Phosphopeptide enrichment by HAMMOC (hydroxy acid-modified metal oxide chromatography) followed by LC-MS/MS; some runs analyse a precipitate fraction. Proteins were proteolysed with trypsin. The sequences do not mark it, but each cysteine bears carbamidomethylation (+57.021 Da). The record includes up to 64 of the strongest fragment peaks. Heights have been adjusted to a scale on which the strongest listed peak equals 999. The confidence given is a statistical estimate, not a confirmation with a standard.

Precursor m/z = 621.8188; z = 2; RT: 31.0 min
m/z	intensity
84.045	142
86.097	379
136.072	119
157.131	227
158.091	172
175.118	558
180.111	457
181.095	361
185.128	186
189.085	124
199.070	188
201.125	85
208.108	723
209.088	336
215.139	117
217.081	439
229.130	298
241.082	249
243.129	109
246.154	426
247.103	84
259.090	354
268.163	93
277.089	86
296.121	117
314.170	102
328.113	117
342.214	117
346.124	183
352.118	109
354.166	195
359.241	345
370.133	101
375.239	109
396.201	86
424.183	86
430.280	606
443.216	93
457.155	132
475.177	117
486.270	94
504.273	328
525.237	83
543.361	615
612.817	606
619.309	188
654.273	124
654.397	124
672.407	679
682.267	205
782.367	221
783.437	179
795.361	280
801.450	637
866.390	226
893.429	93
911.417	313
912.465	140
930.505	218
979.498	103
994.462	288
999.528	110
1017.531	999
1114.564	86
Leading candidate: QPSEEELAIAR 0.99
Molecular formula: C52H87N15O20
Monoisotopic mass: 1241.6252 Da
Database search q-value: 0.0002
Neutral mass: 1241.623 Da
Identified fragments: 1017.531 (y9); 208.108 (b2-H2O); 672.407 (y6); 801.450 (y7); 543.361 (y5); 430.280 (y4); 612.817 (parent-H2O^2); 175.118 (y1); 217.081 (int(SE)); 246.154 (y2); 86.097 (immonium L/I); 259.090 (int(EE)); 359.241 (y3); 209.088 (b2-NH3); 229.130 (y2-NH3); 795.361 (b7-H2O); 241.082 (int(EE-H2O)); 157.131 (int(LA-CO)); 866.390 (b8-H2O); 930.505 (y8); 682.267 (b6-H2O); 199.070 (int(SE-H2O)); 185.128 (int(LA)); 346.124 (int(SEE)); 783.437 (y7-H2O); 158.091 (y1-NH3); 84.045 (immonium E-H2O); 912.465 (y8-H2O); 654.397 (y6-H2O); 189.085 (int(SE-CO)); 296.121 (b3-NH3); 328.113 (int(SEE-H2O)); 342.214 (y3-NH3); 475.177 (int(SEEE)); 999.528 (y9-H2O); 979.498 (b9-H2O); 314.170 (int(ELA)); 443.216 (int(EELA)); 424.183 (b4-H2O); 1114.564 (y10)